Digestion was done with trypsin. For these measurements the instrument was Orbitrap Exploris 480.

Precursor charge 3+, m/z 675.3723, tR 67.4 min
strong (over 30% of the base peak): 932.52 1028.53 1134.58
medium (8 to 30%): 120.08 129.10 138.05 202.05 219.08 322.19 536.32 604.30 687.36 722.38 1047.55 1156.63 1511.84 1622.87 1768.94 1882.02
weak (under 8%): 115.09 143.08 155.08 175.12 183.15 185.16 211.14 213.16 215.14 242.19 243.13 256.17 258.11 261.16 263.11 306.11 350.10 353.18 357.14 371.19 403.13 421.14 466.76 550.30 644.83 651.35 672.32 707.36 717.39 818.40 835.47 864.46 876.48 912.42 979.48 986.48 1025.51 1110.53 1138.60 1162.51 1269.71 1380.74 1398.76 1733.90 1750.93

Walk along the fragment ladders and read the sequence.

The precursor's neutral mass is 2023.095 Da, given m/z 675.3723 and charge 3+.

y ladder, read from the C-terminal end, beginning with water plus a proton (19.018):
y1 175.12: +156.10 = R
y2 322.19: +147.07 = F
y4 550.30: +228.11 = a gap consistent with D + L/I, or E + V, or M + P
y5 687.36: +137.06 = H
y6 818.40: +131.04 = M
y8 1028.53: +210.13 = a gap consistent with L/I + P
y9 1156.63: +128.10 = K
y10 1269.71: +113.08 = L/I
y11 1398.76: +129.05 = E
y12 1511.84: +113.08 = L/I
y14 1768.94: +257.10 = a gap consistent with A + W, or C(+57.02) + P, or E + Q
y15 1882.02: +113.08 = L/I
MH+ - last y ion: 142.08 = a gap consistent with A + A

The b-ion series, read from the N-terminus, with a start of 1.007 (one proton):
b2 143.08: +142.07 = a gap consistent with A + A
b3 256.17: +113.09 = L/I

Reading, N- to C-terminus: (142.07 Da)L(257.10 Da)LELK(210.13 Da)MH(228.11 Da)FR (unresolved stretches are given as masses). Leu and Ile weigh the same, so both are written L.

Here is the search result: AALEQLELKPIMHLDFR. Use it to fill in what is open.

Gap 142.07 -> AA (142.074)
Gap 257.10 -> EQ (257.101)
Gap 210.13 -> PI (210.137)
Gap 228.11 -> LD (228.111)
Whole peptide: calculated 2023.092 Da, measured 2023.095.

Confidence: 99%
Matched peaks:
  932.52 y15-18(2+)
  1028.53 y8
  322.19 y2
  1156.63 y9
  1768.94 y14
  1622.87 y13-17
  120.08 immonium F
  1511.84 y12
  687.36 y5
  1882.02 y15
  1398.76 y11
  243.13 int. LE
  371.19 int. LEQ
  818.40 y6
  115.09 a2
  175.12 y1
  258.11 int. EQ
  143.08 b2
  215.14 int. LE-28
  256.17 b3
  1750.93 y14-18
  550.30 y4
  211.14 int. PI
  1380.74 y11-18
  353.18 int. LEQ-18
  183.15 int. PI-28
  707.36 int. PIMHLD
  242.19 int. LK
  1269.71 y10